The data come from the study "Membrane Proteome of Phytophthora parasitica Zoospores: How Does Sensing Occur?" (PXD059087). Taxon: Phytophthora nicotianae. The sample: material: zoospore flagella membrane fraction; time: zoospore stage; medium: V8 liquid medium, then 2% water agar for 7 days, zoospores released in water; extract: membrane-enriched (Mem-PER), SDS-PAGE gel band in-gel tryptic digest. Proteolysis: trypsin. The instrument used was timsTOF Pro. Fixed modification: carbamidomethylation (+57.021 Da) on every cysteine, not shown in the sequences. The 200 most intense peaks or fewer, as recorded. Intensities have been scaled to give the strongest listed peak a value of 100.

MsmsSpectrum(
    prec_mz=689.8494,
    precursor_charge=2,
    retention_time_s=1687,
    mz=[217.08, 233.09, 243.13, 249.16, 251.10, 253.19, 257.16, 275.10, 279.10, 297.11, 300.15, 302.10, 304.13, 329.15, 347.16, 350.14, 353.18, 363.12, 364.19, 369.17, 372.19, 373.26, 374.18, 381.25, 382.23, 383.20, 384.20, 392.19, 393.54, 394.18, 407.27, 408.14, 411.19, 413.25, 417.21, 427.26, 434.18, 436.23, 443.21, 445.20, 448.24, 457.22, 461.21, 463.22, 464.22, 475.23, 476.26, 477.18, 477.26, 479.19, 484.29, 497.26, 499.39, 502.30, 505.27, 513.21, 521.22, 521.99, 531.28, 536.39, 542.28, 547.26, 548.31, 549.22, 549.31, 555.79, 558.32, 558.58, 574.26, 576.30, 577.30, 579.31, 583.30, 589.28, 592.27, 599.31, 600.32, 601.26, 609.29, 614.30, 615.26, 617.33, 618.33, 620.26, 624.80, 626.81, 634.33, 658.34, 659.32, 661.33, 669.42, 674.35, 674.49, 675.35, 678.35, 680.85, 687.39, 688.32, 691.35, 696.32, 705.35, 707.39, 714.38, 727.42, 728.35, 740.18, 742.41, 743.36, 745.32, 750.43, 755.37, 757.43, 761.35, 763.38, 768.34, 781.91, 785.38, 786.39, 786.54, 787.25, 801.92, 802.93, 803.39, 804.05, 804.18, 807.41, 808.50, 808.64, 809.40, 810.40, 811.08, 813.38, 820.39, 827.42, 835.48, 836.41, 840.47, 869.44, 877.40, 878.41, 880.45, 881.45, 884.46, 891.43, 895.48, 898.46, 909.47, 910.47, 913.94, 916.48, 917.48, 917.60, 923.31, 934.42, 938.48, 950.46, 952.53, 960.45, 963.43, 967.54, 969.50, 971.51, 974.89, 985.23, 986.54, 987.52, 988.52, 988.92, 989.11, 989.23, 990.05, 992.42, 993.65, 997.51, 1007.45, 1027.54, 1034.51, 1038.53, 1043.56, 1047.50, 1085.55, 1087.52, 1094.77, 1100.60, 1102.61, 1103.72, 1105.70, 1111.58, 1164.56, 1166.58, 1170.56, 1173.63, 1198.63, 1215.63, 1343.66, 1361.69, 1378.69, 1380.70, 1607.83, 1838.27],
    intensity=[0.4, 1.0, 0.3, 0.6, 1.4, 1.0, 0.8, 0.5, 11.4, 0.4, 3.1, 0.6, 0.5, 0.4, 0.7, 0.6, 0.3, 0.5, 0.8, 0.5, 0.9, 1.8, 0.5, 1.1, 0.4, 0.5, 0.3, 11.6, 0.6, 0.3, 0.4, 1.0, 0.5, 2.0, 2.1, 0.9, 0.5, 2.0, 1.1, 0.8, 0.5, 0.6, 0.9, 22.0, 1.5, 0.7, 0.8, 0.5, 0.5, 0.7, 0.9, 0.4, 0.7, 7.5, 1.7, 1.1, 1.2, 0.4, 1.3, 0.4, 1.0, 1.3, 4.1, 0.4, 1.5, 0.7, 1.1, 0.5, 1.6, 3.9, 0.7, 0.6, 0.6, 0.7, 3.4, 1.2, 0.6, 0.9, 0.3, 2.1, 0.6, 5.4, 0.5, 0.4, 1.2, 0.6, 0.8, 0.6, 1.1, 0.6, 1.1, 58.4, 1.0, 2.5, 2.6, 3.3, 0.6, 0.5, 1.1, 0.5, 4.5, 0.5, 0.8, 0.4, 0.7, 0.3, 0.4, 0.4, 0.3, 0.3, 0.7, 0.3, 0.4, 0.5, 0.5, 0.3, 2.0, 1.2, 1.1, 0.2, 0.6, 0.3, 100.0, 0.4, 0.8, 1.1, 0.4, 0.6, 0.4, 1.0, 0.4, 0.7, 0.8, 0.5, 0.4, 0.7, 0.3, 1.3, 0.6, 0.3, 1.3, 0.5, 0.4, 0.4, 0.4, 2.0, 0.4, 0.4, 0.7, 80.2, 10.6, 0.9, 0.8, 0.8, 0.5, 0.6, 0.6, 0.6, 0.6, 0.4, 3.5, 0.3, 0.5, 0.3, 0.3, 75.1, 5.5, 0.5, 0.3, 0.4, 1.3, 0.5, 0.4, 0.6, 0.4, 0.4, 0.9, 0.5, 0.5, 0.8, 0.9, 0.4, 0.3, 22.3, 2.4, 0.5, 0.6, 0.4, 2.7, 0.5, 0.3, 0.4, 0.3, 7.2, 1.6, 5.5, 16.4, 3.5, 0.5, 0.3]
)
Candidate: YDIALEGDEVVR (confidence 99%)
Molecular formula: C60H95N15O22 | Error: +4.8 ppm | Intensity explained: 80% | Cleavages seen: 9 of 11 | Observed mass: 1377.684 Da | Order taken from the database: V10-R12
Marked peaks:
251.10: a2
257.16: y2-NH3
279.10: b2
300.15: internal DIA
302.10: internal EGD
364.19: a3
373.26: y3
374.18: b3-H2O
392.19: b3
427.26: internal IALE
443.21: internal DEVV
445.20: b4-H2O
463.22: b4
464.22: b4 13C
484.29: y4-H2O
502.30: y4
542.28: y10-NH3^2
548.31: a5
549.31: a5 13C
576.30: b5
577.30: b5 13C
599.31: y5-H2O
600.32: y5-H2O 13C
617.33: y5
618.33: y5 13C
674.35: y6
675.35: y6 13C
680.85: precursor-H2O^2
705.35: b6
785.38: y7-H2O
786.39: y7-H2O 13C
803.39: y7
877.40: b8
878.41: b8 13C
898.46: y8-H2O
916.48: y8
917.48: y8 13C
969.50: y9-H2O
987.52: y9
988.52: y9 13C
1100.60: y10
1215.63: y11
1378.69: precursor